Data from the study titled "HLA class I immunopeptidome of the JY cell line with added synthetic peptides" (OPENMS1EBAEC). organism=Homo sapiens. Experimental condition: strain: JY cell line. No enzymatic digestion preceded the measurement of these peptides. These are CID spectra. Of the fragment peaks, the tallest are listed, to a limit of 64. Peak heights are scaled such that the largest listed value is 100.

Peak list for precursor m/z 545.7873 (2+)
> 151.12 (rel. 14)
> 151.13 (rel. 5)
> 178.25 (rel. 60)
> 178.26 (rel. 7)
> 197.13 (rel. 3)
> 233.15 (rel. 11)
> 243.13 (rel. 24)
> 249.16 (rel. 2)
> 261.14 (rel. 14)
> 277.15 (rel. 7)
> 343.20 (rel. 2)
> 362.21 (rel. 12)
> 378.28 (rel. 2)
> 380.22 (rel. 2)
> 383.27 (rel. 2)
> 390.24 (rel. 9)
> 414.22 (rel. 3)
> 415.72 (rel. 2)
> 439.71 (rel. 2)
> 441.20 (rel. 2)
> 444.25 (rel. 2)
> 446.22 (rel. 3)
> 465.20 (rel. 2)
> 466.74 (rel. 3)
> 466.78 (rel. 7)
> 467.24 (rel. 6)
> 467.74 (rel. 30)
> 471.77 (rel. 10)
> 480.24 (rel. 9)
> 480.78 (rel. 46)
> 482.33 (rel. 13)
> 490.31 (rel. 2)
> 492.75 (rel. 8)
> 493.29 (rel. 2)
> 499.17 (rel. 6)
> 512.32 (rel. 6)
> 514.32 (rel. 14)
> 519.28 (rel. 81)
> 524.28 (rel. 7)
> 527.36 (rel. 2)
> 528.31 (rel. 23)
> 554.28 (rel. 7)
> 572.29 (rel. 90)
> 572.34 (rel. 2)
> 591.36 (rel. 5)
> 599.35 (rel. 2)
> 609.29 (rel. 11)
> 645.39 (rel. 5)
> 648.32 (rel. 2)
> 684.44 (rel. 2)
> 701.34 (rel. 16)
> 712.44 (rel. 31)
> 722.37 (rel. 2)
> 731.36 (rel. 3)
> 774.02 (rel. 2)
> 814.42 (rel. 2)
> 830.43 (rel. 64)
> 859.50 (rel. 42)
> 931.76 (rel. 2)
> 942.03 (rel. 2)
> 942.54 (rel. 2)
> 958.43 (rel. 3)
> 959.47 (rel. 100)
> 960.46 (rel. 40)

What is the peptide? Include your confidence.
YLIEPDVEL - very high, 99%

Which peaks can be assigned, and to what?
y2-H2O (243.13) | a2 (249.16) | y2 (261.14) | b2 (277.15) | b3 (390.24) | internal EPDV (441.20) | b4 (519.28) | y5-H2O (554.28) | y5 (572.29) | y6 (701.34) | b6 (731.36) | y7 (814.42) | b7 (830.43) | b8 (959.47)
Another precursor seems to contribute: RLIESLFTI (2+, m/z 546.33): y2 (233.15) | y3 (380.22) | b3 (383.27) | b4 (512.32) | b5 (599.35) | b6 (712.44) | b7 (859.50)